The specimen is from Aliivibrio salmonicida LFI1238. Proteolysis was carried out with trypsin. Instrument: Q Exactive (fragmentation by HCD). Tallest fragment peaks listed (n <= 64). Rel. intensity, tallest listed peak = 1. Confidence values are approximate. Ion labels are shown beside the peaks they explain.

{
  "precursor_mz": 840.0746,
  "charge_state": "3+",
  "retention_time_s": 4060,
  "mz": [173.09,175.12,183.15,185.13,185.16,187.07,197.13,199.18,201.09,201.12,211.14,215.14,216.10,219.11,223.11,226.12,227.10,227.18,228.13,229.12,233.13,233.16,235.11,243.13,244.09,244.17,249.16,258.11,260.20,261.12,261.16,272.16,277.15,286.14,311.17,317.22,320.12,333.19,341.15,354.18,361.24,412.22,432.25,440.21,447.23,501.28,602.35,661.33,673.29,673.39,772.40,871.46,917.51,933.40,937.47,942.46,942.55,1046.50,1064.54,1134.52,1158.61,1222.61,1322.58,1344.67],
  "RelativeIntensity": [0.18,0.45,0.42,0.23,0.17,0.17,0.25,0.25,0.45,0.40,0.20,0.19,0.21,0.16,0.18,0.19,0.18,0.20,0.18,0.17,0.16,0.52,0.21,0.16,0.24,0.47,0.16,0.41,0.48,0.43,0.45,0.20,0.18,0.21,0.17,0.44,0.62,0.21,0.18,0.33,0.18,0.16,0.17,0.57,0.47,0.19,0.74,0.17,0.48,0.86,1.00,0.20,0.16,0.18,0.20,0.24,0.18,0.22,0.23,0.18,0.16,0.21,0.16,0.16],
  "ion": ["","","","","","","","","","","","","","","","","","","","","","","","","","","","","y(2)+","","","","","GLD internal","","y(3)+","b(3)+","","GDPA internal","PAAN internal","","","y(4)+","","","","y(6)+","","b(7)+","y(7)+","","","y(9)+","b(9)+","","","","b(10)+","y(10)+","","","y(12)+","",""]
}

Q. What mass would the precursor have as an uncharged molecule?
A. Evaluating 3 × (m/z − 1.00728) gives 2517.202 Da.

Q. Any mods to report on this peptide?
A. Yes, modified as follows: oxidation on M15.

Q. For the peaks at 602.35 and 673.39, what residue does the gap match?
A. Measured gap 71.04 versus residue mass 71.04: a match to alanine (A).

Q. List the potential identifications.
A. FGDPAANPYLSYSAM[+15.9949]LMAGLDGIK
Confidence in the match: 95%
Could also be: none in contention

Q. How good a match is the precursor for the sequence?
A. Since the calculated m/z is 840.0713, the error works out to +4.0 ppm.